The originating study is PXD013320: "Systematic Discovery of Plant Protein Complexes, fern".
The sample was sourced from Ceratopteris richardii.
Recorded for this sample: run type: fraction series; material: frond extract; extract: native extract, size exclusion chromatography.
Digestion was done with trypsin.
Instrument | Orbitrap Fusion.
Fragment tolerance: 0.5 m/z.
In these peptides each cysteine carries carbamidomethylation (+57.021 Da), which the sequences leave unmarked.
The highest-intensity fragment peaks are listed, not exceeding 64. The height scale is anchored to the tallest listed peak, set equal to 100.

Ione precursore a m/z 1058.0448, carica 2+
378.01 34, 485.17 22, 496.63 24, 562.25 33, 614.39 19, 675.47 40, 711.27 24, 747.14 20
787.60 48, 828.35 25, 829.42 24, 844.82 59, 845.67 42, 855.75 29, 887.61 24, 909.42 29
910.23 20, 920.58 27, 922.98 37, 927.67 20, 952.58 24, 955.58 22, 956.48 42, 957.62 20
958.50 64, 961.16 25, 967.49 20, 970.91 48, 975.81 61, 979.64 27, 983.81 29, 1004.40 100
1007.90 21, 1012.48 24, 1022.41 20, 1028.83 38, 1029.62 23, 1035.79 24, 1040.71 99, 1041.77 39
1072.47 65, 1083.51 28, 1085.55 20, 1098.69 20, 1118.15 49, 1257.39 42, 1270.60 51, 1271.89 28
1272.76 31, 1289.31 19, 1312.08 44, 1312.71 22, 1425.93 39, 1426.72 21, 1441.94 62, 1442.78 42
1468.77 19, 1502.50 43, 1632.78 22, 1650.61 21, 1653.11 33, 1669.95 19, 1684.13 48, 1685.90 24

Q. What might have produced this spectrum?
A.
1. AAIEVESQQSDLGILEEVGK - high, 99%

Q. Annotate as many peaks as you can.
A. y7 = 787.60; b8 = 828.35; y8 = 844.82; b9 = 956.48; y10 = 1072.47; b12 = 1271.89; b14 = 1441.94; b14 13C = 1442.78; b16 = 1684.13

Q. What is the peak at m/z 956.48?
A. The ion observed at m/z 956.48 is b9. It represents the first 9 residues (AAIEVESQQ), charge 1+.

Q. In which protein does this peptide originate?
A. NADP-dependent oxidoreductase domain-containing protein (KP509_17G051000, A0A8T2SVP6), residues 283 to 302.

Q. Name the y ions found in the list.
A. y7, y8 and y10.